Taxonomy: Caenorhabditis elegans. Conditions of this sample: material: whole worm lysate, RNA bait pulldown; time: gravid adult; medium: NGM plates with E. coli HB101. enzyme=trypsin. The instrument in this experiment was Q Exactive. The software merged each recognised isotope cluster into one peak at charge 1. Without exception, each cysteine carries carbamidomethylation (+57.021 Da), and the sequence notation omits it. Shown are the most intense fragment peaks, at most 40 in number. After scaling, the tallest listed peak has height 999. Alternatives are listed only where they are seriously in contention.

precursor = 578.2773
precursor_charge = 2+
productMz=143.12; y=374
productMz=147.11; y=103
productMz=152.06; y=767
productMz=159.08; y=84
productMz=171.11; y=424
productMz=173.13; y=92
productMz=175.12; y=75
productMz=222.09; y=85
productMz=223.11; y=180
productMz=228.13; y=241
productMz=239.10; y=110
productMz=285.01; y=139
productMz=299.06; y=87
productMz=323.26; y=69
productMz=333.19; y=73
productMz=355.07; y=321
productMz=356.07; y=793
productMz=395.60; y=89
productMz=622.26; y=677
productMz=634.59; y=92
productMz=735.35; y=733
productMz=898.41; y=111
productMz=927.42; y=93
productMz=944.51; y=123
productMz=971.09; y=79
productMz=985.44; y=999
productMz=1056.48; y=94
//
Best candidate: VASYICESAR (prob. 0.99)
PTMs: only the fixed ones
Explained intensity: 51%
Species: Caenorhabditis elegans
Observed mass: 1154.540 Da
Residues whose order the peaks leave open: C6-E7, S8-A9
Assignments:
175.12: y1
333.19: y3
622.26: y5
735.35: y6
898.41: y7
985.44: y8
1056.48: y9
171.11: b2
143.12: a2
159.08: int(AS)